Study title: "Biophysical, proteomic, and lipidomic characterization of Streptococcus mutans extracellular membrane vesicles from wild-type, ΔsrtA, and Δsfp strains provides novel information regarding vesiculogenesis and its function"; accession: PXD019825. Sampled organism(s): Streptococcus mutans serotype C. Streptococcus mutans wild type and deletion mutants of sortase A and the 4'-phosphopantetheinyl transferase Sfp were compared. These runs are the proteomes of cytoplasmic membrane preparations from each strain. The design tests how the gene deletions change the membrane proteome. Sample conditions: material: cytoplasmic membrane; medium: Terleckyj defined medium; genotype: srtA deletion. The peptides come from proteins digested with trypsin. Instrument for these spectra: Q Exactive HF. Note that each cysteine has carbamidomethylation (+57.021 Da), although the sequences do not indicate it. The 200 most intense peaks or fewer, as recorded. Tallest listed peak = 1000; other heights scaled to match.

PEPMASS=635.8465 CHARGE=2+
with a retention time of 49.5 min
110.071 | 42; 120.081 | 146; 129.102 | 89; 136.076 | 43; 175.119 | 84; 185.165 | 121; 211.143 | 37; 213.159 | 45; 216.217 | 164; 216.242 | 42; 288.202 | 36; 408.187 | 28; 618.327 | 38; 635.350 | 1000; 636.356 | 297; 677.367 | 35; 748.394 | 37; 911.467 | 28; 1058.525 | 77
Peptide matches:
  LVFYAGMDKVK | 90%
Modifications: none; Formula: C60H95N13O15S; Precursor error: -0.5 ppm; Backbone bonds with an ion: 4 of 10; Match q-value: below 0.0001; Protein: 3-hydroxyacyl-[acyl-carrier-protein] dehydratase FabZ (fabZ, Q8DSN8); Location: 81-91; Neutral mass: 1269.678 Da
Peak identities: 677.367 y6 | 748.394 y7 | 911.467 y8 | 1058.525 y9 | 213.159 b2 | 129.102 y1-H2O | 185.165 a2 | 120.081 immonium F | 136.076 immonium Y